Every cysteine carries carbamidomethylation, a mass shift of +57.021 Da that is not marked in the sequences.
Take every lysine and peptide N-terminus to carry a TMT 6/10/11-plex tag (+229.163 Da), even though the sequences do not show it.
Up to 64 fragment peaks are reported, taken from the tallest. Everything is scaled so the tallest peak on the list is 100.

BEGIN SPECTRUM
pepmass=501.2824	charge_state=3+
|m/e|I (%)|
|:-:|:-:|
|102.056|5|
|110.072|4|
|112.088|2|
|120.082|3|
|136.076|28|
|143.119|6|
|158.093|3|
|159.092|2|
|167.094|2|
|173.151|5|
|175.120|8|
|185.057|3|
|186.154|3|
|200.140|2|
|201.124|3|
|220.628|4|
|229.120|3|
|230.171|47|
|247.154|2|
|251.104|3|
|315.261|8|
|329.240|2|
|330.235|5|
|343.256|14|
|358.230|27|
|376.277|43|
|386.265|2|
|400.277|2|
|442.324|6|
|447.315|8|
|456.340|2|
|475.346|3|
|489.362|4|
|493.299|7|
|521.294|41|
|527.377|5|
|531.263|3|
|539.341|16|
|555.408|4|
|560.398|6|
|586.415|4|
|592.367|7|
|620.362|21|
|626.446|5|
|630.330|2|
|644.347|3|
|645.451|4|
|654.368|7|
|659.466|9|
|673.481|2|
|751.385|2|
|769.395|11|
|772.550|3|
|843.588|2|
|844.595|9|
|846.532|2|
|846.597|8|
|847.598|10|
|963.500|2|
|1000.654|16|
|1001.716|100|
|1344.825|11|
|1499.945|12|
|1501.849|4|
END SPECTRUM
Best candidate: QYVIDDYK [99%]
Modified residues: only the fixed ones | Molecular formula: C64[13C]8H110N12[15N]2O20 | Theoretical neutral mass: 1500.8230 Da | Explained intensity: 44% | Taxon: Cupriavidus necator | Measured neutral mass: 1500.825 Da | Residues the ladder does not order: none
Marked peaks: y1 at 376.277, y2 at 539.341, y3 at 654.368, y4 at 769.395, b1 at 358.230, b2 at 521.294, b3 at 620.362, b6 at 963.500, y4-H2O at 751.385, a1 at 330.235, a2 at 493.299, a3 at 592.367, imm(Y) at 136.076, intact tag at 230.171

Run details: Sample from Cupriavidus necator H16. Digestion enzyme: trypsin. The mass spectrometer used for acquisition was Q Exactive. Where isotope peaks gave a fragment's charge, it was converted to its singly charged m/z.